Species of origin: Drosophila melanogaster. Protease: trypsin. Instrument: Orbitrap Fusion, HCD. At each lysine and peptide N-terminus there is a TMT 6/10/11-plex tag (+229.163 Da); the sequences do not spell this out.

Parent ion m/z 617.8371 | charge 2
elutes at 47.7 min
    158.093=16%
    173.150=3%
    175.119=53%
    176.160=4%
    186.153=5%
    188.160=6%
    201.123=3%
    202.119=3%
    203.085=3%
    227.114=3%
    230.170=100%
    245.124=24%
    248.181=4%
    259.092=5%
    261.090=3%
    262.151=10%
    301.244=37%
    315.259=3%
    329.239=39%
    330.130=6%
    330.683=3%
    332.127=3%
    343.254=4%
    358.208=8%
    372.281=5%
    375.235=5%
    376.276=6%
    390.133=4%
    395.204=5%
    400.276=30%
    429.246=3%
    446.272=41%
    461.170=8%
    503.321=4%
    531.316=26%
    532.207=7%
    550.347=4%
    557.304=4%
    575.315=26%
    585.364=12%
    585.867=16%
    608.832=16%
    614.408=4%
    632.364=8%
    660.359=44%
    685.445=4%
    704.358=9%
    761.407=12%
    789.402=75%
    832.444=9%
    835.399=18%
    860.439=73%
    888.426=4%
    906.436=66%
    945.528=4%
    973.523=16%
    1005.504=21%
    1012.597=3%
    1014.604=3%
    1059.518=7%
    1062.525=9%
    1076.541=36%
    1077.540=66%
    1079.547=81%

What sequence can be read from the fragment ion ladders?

Precursor at m/z 617.8371 and 2+, hence neutral mass 1233.660 Da.

Reading from the C-terminal end, the y series starts at water plus a proton (19.018):
y1 175.119: +156.101 = R
y2 262.151: +87.032 = S
y3 375.235: +113.084 = L/I
y4 446.272: +71.037 = A
y5 575.315: +129.043 = E
y6 704.358: +129.043 = E
y7 835.399: +131.041 = M
y8 906.436: +71.037 = A
Whole peptide (MH+) minus the last y ion: 328.23 = V with the terminal +229.16

Stepping through the b ions from the N-terminus, beginning from a proton (1.007):
b1 329.239: +328.232 = V with the terminal +229.16
b2 400.276: +71.037 = A
b3 531.316: +131.040 = M
b4 660.359: +129.043 = E
b5 789.402: +129.043 = E
b6 860.439: +71.037 = A
b7 973.523: +113.084 = L/I
Last b -> MH+ - H2O (whole peptide): 243.13 = possibly R + S (order not shown)

VAMEEALSR matches; calculated mass 1233.659 Da. The masses do not tell L from I, so that choice is not read from the ladders.

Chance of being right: 0.99
Interpreted peaks: 158.093 [y1-NH3], 175.119 [y1], 201.123 [LS internal], 203.085 [AM internal], 230.170 [tag ion], 245.124 [y2-NH3], 259.092 [EE internal], 261.090 [ME internal], 262.151 [y2], 301.244 [a1], 329.239 [b1], 330.130 [EEA internal], 332.127 [AME internal], 358.208 [y3-NH3], 372.281 [a2], 375.235 [y3], 390.133 [MEE internal], 400.276 [b2], 429.246 [y4-NH3], 446.272 [y4], 461.170 [AMEE internal], 503.321 [a3], 531.316 [b3], 557.304 [y5-H2O], 575.315 [y5], 608.832 [prec-H2O^2+], 632.364 [a4], 660.359 [b4], 704.358 [y6], 761.407 [a5], 789.402 [b5], 832.444 [a6], 835.399 [y7], 860.439 [b6], 888.426 [y8-H2O], 906.436 [y8], 945.528 [a7], 973.523 [b7]